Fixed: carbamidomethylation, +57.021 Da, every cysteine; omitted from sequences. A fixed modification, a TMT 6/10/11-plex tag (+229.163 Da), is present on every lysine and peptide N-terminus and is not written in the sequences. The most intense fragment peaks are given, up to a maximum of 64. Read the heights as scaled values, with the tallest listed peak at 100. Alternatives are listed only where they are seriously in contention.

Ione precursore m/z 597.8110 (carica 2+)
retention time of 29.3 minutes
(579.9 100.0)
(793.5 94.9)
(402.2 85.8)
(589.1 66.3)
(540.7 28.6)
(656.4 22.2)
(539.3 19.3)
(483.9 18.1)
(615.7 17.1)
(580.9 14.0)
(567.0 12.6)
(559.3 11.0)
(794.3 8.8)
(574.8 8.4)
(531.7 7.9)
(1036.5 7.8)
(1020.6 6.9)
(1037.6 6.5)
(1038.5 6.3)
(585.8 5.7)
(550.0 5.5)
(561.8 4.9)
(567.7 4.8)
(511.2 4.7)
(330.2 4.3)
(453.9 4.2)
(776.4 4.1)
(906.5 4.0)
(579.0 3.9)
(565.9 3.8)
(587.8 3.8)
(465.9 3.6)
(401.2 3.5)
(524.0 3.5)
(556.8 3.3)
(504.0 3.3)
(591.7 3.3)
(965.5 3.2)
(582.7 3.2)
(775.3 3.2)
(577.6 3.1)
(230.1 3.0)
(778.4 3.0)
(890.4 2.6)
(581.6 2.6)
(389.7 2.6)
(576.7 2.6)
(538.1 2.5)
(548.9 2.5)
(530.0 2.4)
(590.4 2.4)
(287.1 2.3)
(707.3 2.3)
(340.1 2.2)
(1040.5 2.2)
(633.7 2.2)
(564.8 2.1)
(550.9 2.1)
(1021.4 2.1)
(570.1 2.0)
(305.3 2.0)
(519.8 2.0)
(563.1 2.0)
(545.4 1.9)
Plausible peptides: {"GDHPAAQNR": 0.99}
Modifications: only the fixed ones
Elemental formula: C46[13C]4H80N17[15N]O16
Calculated mass: 1193.6104 Da
Protein: Amine oxidase (Ppox, D3ZVN7)
Species: Rattus norvegicus
Residues the ladder does not order: none
Annotated peaks:
793.5 → y7
402.2 → b2
589.1 → precursor-H2O 2+
656.4 → y6
539.3 → b3
559.3 → y5
794.3 → y7 iso1
1020.6 → b8
776.4 → y7-NH3
906.5 → b7
778.4 → b6
890.4 → y8-H2O
287.1 → b1
707.3 → b5
1021.4 → b8 iso1

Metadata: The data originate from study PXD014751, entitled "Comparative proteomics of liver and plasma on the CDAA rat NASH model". Derived from Rattus norvegicus. Sample details: strain: Han Wistar (RjHan:WI); time: 12 weeks on diet; diet: CDAA and CSAA animals mixed in one TMT plex. Digestion was done with trypsin. Measured on Orbitrap Fusion Lumos (CID). The fragment scans are low resolution (about ±0.5 m/z).